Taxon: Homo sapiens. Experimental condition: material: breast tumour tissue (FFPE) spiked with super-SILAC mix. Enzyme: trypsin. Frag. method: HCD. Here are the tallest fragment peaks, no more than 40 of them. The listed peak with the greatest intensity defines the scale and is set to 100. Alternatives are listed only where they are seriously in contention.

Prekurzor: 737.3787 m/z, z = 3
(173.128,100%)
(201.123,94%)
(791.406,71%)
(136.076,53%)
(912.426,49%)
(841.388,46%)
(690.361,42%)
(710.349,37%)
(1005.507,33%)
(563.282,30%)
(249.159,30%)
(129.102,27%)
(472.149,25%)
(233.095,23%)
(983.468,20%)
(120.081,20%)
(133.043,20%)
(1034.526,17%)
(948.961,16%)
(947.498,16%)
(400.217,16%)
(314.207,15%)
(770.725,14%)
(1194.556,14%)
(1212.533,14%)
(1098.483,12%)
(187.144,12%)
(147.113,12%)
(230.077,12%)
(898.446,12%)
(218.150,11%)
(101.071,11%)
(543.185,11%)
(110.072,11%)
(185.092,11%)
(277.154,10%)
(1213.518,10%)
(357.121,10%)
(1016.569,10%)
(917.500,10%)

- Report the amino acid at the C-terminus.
  The residue is lysine (K).

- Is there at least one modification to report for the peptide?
  Yes, it bears carbamidomethylation on C11.

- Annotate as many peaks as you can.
    147.113 y(1)
  218.150 y(2)
  690.361 y(7)
  791.406 y(8)
  947.498 y(10)
  1034.526 y(11)
  1194.556 y(12)
  898.446 y(18)^2+
  948.961 y(19)^2+
  1005.507 y(20)^2+
  201.123 b(2)
  314.207 b(3)
  917.500 b(9)
  1016.569 b(10)
  129.102 y(1)-18
  400.217 b(8)-17^2+
  173.128 a(2)
  133.043 immonium C(cam)

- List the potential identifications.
  TVLTGTKDTVC(+57.02)SGVTGAMNVAK
Match confidence: 0.99

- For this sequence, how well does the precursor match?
  The calculated m/z comes out at 737.3767, for an error of +2.7 ppm.